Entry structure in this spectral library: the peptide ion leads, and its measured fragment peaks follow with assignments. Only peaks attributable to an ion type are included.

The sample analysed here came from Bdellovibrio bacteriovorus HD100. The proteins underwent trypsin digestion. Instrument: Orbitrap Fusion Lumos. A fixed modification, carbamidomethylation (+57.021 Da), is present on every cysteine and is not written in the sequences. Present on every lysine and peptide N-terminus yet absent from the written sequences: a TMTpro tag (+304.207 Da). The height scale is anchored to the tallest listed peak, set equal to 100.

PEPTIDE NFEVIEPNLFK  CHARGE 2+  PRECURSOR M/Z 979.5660
305.214 19 intact tag
325.186 9 PNL internal
391.263 6 a1
419.257 34 b1
451.320 62 y1
538.330 12 a2
566.325 20 b2
598.388 37 y2
667.374 15 a3
695.368 85 b3
711.473 13 y3
761.432 9 y10-H2O^2
766.443 20 a4
794.436 78 b4
825.516 6 y4
879.521 5 a5
905.546 7 y5-NH3
907.519 53 b5
922.567 100 y5
971.060 10 p-NH3^2
1008.564 7 a6
1033.599 11 y6-H2O
1036.563 72 b6
1051.608 19 y6
1052.611 19 y6 iso1
1164.695 15 y7
1247.661 6 b8
Probability: 99%

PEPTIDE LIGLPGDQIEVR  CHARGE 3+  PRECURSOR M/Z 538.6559
175.118 8 y1
257.160 3 y2-NH3
270.107 10 PGD internal
274.187 18 y2
305.214 11 intact tag
390.303 17 a1
398.166 11 PGDQ internal
403.230 12 y3
418.298 34 b1
448.233 3 y8-H2O^2
448.727 3 y8-NH3^2
457.239 36 y8^2
511.251 3 PGDQI internal
516.314 10 y4
531.384 20 b2
588.404 100 b3
627.346 8 y5-NH3
640.296 3 PGDQIE internal
644.370 22 y5
673.493 18 a4
701.487 27 b4
759.398 16 y6
816.419 56 y7
896.446 3 y8-NH3
913.471 48 y8
Probability: 99%

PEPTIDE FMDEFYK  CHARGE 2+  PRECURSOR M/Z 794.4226
305.214 75 intact tag
424.288 32 a1
451.319 85 y1
452.284 80 b1
583.324 28 b2
614.383 55 y2
698.349 100 b3
761.449 45 y3
827.389 84 b4
890.493 59 y4
946.469 28 a5
974.460 74 b5
1005.513 31 y5
1136.556 34 y6
1137.522 48 b6
Probability: 99%

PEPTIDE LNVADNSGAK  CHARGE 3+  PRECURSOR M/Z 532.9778
305.214 19 intact tag
418.299 36 b1
451.320 100 y1
522.357 44 y2
579.379 53 y3
603.414 21 a3
631.409 77 b3
666.410 22 y4
702.450 21 b4
817.474 35 b5
878.458 9 y6-NH3
895.486 7 y6
Probability: 99%

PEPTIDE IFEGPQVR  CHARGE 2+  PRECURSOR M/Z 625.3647
305.215 14 intact tag
390.304 19 a1
418.298 37 b1
482.271 11 y4-NH3
499.300 9 y4
539.294 16 y5-NH3
556.319 100 y5
565.365 11 b2
685.362 7 y6
694.409 33 b3
751.431 37 b4
832.430 33 y7
976.542 12 b6
Probability: 99%